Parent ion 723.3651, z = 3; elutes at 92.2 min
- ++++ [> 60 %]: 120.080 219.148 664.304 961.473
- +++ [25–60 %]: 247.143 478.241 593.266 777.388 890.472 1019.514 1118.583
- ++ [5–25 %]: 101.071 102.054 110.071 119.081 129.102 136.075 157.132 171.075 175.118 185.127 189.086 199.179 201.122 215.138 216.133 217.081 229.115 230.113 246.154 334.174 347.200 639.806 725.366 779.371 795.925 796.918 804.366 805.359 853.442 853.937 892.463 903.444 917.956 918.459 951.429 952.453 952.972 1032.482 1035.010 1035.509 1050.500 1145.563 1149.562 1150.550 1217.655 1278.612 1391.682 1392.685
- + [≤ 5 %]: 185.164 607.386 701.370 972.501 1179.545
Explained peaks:
y1 +R 175.118
y2 +A 246.154
y3 +T 347.200
y4 +M 478.241
y5 +D 593.266
y6 +A 664.304
y7 +L 777.388
y8 +I 890.472
y9 +E 1019.514
y10 +V 1118.583
y11 +V 1217.655
y15 2+ 795.925
y16 2+ +D 853.442
y17 2+ +E 917.956
y18 2+ +S 961.473
y19 2+ +F 1035.010
b2 +VF 247.143
b3 +S 334.174
b9 951.429
b10 +V 1050.500
b11 +V 1149.562
b12 +E 1278.612
b12 2+ 639.806
b13 +I 1391.682
b10-H2O 1032.482
b18-H2O 2+ 952.972
a2 219.148
internal LA-CO 157.132
internal TS-H2O 171.075
internal LA 185.127
internal TS 189.086
internal VE-CO 201.122
internal SK 216.133
internal SE 217.081
internal VE 229.115
E immonium 102.054
F immonium 120.080
y16 2+ iso1 853.937
y17 2+ iso1 918.459
y19 2+ iso1 1035.509
b13 iso1 1392.685
Peptide: VFSEDGTSKVVEILADMTAR (high, 99%)
Elemental formula: C93H154N24O33S | Intensity explained: 83% | Cleavages seen: 16 of 19 | Species: Homo sapiens | Observed mass: 2167.073 Da

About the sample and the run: The biological source of the sample is Homo sapiens. The sample: extract: whole proteome; method: triplex SILAC (light/medium/heavy), basic reversed-phase fractionation, Q Exactive; silac mix: light lenalidomide 1 uM, medium lenalidomide 10 uM, heavy DMSO; fraction: 23. The peptides come from proteins digested with trypsin. Fragmentation used: HCD.